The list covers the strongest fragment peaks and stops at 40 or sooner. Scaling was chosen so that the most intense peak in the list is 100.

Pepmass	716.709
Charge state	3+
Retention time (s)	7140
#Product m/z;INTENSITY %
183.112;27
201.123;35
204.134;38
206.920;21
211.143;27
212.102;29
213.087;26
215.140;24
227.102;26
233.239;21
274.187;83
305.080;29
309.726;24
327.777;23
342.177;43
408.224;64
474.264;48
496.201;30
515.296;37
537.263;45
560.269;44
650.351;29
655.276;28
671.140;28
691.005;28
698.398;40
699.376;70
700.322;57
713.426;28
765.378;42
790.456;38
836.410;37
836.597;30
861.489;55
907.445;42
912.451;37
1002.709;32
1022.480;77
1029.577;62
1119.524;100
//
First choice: TKNHPLVAPAPDAADLEGFGK
ID confidence: high, 99%
Mods: none
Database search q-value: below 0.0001
Protein match: Oxidoreductase, short-chain dehydrogenase/reductase family (CT1774, Q8KBL2)
Measured neutral mass: 2147.105 Da
Fragment assignments: 1119.524 -> y11, 1022.480 -> y10, 408.224 -> y4, 1029.577 -> b10, 861.489 -> b8, 537.263 -> y5, 560.269 -> y11++, 765.378 -> y7, 907.445 -> y9, 790.456 -> b7, 204.134 -> y2, 515.296 -> b10++, 836.410 -> y8, 650.351 -> y6, 211.143 -> internal-PL, 213.087 -> internal-PD

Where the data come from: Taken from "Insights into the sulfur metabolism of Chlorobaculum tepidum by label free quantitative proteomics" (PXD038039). The sample under study is from Chlorobaculum tepidum TLS. Sample conditions: material: whole cell lysate; time: 40 hours post incubation. The peptides come from proteins digested with trypsin. Ions fragmented via HCD.